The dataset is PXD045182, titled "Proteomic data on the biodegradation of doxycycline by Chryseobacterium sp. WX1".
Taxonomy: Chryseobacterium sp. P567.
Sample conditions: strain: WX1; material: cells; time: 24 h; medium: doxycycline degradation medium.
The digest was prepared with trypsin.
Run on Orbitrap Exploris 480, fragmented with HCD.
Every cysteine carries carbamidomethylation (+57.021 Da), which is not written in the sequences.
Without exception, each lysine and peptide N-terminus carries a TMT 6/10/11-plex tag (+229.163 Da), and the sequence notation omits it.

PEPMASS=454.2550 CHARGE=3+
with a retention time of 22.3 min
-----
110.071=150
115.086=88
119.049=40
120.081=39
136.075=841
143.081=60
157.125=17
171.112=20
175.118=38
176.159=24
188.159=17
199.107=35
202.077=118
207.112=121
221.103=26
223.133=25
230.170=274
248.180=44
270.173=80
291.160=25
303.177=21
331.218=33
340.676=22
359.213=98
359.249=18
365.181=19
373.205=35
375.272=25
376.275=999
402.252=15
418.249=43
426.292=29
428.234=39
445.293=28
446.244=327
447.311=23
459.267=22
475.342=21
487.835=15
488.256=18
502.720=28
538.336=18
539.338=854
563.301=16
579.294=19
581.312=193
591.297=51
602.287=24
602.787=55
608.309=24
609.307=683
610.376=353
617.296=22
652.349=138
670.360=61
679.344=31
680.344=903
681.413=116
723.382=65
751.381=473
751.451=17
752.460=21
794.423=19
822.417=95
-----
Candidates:
* ESYAAAYK, probability 0.99
Mods: only the fixed ones
Explained intensity: 83%
Backbone bonds with an ion: 7 of 7
Protein match: Tetratricopeptide repeat protein (EU348_19200, A0A411DS80)
Measured neutral mass: 1359.743 Da
Assignments: 376.275 (y1+), 539.338 (y2+), 270.173 (y2++), 610.376 (y3+), 681.413 (y4+), 359.213 (b1+), 446.244 (b2+), 609.307 (b3+), 680.344 (b4+), 751.381 (b5+), 822.417 (b6+), 359.249 (y1-NH3+), 428.234 (b2-H2O+), 591.297 (b3-H2O+), 331.218 (a1+), 418.249 (a2+), 581.312 (a3+), 652.349 (a4+), 723.382 (a5+), 794.423 (a6+), 115.086 (internal-AA-CO), 143.081 (internal-AA), 136.075 (Imm-Y), 230.170 (whole tag)